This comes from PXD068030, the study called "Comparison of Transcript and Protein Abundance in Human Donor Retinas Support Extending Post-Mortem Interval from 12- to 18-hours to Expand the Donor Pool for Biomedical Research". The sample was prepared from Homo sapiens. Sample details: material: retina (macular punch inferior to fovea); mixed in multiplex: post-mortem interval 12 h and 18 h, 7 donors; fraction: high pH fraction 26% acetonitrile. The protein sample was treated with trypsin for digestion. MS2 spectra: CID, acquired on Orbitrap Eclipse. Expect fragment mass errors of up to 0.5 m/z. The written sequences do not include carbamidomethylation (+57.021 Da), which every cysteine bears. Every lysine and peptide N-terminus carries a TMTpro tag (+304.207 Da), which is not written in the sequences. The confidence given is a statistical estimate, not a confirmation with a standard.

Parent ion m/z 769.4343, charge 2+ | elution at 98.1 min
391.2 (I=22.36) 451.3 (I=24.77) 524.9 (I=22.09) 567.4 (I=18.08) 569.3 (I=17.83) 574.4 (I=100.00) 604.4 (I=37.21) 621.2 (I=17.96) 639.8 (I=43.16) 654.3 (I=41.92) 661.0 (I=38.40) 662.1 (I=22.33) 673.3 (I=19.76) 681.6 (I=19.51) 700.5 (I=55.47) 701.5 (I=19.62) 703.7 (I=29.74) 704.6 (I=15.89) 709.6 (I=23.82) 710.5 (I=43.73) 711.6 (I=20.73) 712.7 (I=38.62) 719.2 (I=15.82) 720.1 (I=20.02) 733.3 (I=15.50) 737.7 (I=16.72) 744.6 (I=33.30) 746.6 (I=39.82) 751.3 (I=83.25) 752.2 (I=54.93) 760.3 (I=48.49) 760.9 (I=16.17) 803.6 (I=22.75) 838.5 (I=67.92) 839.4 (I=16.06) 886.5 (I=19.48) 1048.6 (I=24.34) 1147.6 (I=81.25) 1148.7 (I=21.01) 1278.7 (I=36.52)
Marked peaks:
| m/z | ion |
|---|---|
| 1147.6 | b7 |
| 838.5 | b4 |
| 700.5 | y6 |
| 760.3 | precursor-H2O 2+ |
| 1278.7 | b8 |
| 1048.6 | b6 |
| 709.6 | b3 |
| 391.2 | y3 |
| 1148.7 | b7 isotope |
| 701.5 | y6 isotope |
| 839.4 | b4 isotope |
Assignment: QLYEPLVMQL (very high)
Mods: only the fixed ones | Formula: C65[13C]7H117N13[15N]2O19S | Calculated monoisotopic mass: 1536.8546 Da | Cleavages seen: 5 of 9 | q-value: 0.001 | Termini: one end was not made by the enzyme